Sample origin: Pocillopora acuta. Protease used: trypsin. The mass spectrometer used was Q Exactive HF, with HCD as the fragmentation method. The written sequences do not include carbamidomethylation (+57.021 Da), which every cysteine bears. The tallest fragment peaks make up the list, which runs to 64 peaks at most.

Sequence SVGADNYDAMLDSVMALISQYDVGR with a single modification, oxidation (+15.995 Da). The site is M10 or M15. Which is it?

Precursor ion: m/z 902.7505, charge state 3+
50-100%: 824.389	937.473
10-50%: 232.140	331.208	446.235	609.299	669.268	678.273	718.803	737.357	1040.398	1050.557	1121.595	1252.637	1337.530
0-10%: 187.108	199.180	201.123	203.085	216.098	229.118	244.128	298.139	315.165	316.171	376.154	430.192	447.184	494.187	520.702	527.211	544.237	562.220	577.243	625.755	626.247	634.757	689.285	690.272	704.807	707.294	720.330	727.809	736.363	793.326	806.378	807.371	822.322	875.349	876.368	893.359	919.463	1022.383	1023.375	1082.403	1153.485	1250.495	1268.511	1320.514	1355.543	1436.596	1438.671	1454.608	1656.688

The residue carrying it is M10: SVGADNYDAM(+15.99)LDSVMALISQYDVGR. The fragment evidence, b10 at 1040.398, y11 at 1252.637 and b13 at 1355.543, agrees with M10 but not with M15.

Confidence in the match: 0.99
Matched peaks: 824.389 is y7, 937.473 is y8, 1050.557 is y9, 331.208 is y3, 1121.595 is y10, 1252.637 is y11, 737.357 is y6, 609.299 is y5, 1337.530 is b13-H2O, 1040.398 is b10, 232.140 is y2, 446.235 is y4, 1355.543 is b13, 1268.511 is b12, 1454.608 is b14, 893.359 is b9, 1436.596 is b14-H2O, 822.322 is b8, 187.108 is b2, 707.294 is b7, 720.330 is y6-NH3, 690.272 is b7-NH3, 1023.375 is b10-NH3, 244.128 is b3, 1153.485 is b11, 203.085 is int MA, 316.171 is int MAL, 216.098 is int SQ, 1022.383 is b10-H2O, 527.211 is b6-NH3, 229.118 is int LD, 875.349 is b9-H2O, 376.154 is int M(+15.99)LD, 544.237 is b6, 1250.495 is b12-H2O, 430.192 is b5, 806.378 is y7-H2O, 689.285 is b7-H2O, 919.463 is y8-H2O, 315.165 is b4, 494.187 is int SQYD, 201.123 is int IS, 1656.688 is b16